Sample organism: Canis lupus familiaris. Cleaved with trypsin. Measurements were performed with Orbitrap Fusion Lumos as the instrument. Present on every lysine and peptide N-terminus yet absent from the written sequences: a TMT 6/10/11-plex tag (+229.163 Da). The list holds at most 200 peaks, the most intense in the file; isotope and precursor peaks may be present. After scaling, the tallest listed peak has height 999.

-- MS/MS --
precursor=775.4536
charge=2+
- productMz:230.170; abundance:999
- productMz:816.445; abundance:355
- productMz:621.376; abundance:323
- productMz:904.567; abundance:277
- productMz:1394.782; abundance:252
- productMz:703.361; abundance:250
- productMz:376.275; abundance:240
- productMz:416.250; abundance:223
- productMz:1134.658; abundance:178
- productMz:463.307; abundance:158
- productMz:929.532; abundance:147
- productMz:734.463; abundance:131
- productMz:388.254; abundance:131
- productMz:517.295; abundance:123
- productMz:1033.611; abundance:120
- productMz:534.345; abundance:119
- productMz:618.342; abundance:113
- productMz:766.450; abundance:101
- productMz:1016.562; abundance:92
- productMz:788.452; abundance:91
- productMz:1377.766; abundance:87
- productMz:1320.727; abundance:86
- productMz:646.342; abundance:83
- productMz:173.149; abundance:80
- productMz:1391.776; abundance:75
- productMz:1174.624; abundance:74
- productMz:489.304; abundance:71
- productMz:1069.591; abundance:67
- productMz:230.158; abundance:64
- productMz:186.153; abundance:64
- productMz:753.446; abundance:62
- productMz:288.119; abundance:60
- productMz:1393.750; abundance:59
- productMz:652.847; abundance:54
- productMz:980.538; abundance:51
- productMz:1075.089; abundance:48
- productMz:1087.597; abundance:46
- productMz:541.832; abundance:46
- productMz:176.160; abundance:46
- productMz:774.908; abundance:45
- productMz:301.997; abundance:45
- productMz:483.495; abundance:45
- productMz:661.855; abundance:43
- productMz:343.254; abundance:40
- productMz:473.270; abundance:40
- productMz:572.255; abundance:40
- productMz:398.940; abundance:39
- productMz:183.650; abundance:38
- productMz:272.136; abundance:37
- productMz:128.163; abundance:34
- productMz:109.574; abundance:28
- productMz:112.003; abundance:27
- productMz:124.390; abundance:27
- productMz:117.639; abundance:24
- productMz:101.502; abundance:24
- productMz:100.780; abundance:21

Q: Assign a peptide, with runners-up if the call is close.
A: WTEGLISASK (almost certain, 99%)

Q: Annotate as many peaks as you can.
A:
  230.170 intact tag
  816.445 b5
  621.376 y4
  904.567 y7
  703.361 b4
  376.275 y1
  416.250 b1
  1134.658 y9
  463.307 y2
  929.532 b6
  734.463 y5
  388.254 a1
  517.295 b2
  1033.611 y8
  534.345 y3
  618.342 a3
  766.450 parent-H2O^2+
  1016.562 b7
  788.452 a5
  646.342 b3
  1174.624 b9
  489.304 a2
  1069.591 b8-H2O
  288.119 int(TEG)
  1087.597 b8